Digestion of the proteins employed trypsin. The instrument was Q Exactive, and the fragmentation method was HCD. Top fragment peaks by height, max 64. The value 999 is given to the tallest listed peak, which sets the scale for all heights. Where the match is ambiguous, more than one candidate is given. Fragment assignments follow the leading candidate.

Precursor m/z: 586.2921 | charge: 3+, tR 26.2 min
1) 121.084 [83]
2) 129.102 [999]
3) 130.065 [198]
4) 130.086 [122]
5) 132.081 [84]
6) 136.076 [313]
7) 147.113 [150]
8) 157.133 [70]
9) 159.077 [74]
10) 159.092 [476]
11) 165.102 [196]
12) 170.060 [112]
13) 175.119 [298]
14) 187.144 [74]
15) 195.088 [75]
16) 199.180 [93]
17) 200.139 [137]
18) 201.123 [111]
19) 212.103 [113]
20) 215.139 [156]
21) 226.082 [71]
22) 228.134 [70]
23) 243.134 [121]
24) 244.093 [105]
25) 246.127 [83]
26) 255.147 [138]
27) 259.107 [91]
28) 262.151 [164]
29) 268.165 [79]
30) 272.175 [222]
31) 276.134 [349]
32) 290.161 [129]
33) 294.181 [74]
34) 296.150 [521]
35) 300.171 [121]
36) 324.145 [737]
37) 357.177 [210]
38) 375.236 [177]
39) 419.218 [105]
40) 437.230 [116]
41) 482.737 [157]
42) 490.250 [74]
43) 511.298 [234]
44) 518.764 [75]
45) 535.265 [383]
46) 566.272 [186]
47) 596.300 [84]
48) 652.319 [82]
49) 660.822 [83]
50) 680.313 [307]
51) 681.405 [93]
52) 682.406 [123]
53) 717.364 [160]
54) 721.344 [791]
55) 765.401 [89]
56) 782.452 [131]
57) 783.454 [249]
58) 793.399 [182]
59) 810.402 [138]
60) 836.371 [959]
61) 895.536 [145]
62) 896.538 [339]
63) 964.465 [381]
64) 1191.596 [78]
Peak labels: 175.119 (y1 +R) | 262.151 (y2 +S) | 375.236 (y3 +I) | 535.265 (y4 +C[Carbamidomethyl]) | 721.344 (y5 +W) | 836.371 (y6 +D) | 964.465 (y7 +K) | 482.737 (y7^2) | 1191.596 (y9 +NI) | 596.300 (y9^2) | 660.822 (y10^2 +E) | 717.364 (y11^2 +L) | 810.402 (y12^2 +W) | 324.145 (b2 +HW) | 437.230 (b3 +L) | 566.272 (b4 +E) | 680.313 (b5 +N) | 793.399 (b6 +I) | 518.764 (b8^2 +KD) | 419.218 (b3-H2O) | 296.150 (a2) | 652.319 (a5) | 765.401 (a6) | 200.139 (internal NI-CO) | 201.123 (internal IS) | 215.139 (internal LE-CO) | 226.082 (internal EN-H2O) | 228.134 (internal NI) | 243.134 (internal LE) | 244.093 (internal EN) | 272.175 (internal WL-CO) | 300.171 (internal WL) | 357.177 (internal LEN) | 159.092 (Imm-W)
Match: HWLENIKDWC[Carbamidomethyl]ISR
Reliability: 99%
Modifications: carbamidomethylation on C10
Elemental formula: C79H117N23O21S
Calculated mass: 1755.8515 Da
Backbone bonds with an ion: 12 of 12
Precursor neutral mass: 1755.854 Da
Order not shown by the fragments: none